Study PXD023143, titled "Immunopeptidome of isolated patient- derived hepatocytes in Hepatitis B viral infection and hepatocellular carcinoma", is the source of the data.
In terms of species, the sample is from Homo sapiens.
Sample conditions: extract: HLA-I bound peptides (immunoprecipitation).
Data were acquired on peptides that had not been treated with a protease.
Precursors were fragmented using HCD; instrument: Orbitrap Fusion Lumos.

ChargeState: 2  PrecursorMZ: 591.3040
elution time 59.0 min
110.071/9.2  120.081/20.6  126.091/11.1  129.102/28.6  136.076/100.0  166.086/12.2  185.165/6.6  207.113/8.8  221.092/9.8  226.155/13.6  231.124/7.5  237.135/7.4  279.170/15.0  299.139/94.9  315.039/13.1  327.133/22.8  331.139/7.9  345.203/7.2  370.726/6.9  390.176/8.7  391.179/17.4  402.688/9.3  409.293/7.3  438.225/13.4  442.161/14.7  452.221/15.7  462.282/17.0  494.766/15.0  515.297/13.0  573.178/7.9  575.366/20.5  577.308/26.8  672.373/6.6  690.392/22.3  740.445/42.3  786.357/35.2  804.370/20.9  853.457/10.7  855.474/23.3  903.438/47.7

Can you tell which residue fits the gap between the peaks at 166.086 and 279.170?
Here the gap is 113.084, a match for leucine or isoleucine (L/I) with its residue mass of 113.084.

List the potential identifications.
{"YYDPKHVIF": "near certain, 99%"}

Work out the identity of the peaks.
* 110.071 = immonium H
* 120.081 = immonium F
* 136.076 = immonium Y
* 166.086 = y1
* 226.155 = internal-PK
* 237.135 = internal-HV
* 279.170 = y2
* 299.139 = a2
* 327.133 = b2
* 370.726 = y6^2+
* 402.688 = b6^2+
* 442.161 = b3
* 452.221 = b7^2+
* 462.282 = internal-PKHV
* 515.297 = y4
* 575.366 = internal-PKHVI
* 740.445 = y6
* 786.357 = b6-18
* 804.370 = b6
* 855.474 = y7
* 903.438 = b7

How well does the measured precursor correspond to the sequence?
The computed m/z is 591.3031; the error is therefore +1.5 ppm.

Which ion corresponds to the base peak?
The peak at m/z 136.076 is the ion immonium Y, which here means the immonium ion of tyrosine.